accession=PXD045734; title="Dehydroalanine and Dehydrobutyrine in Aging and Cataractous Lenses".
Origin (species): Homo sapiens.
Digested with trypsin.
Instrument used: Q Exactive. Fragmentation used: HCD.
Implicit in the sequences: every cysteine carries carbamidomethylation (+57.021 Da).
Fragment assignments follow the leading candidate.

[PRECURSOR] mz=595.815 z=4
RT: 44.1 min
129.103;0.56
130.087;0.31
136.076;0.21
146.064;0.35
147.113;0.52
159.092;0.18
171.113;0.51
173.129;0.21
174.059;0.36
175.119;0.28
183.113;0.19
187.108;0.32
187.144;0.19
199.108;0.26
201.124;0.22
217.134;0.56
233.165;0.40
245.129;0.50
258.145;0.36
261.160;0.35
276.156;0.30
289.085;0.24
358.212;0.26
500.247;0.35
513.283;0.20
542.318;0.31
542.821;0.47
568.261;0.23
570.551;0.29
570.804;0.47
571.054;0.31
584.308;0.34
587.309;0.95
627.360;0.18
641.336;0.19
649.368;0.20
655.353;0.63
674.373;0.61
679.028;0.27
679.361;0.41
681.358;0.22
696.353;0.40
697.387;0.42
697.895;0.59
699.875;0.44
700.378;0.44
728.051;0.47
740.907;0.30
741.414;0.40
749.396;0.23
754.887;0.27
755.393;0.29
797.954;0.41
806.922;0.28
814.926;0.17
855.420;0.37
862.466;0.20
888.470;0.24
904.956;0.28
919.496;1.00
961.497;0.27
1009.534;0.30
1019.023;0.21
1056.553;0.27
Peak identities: 147.113 = y(1) +K | 276.156 = y(2) +E | 674.373 = y(6) | 587.309 = y(10)²⁺ | 855.420 = y(15)²⁺ | 904.956 = y(16)²⁺ +V | 961.497 = y(17)²⁺ +L | 641.336 = y(17)³⁺ | 679.028 = y(18)³⁺ +L | 728.051 = y(19)³⁺ +F | 570.551 = y(20)⁴⁺ +P | 199.108 = b(2) +TP | 129.103 = y(1)-H2O | 130.087 = y(1)-NH3 | 258.145 = y(2)-H2O | 1009.534 = y(18)-NH3²⁺ | 171.113 = a(2) | 358.212 = internal PFL | 500.247 = internal LRDD | 570.804 = y(20)⁴⁺ isotope | 571.054 = y(20)⁴⁺ 2nd isotope | 679.361 = y(18)³⁺ isotope
Candidate: TPFLLVGTQIDLRDDPSTIEK plus a sodium ion in place of a proton (+21.982 Da), site not determined (40%)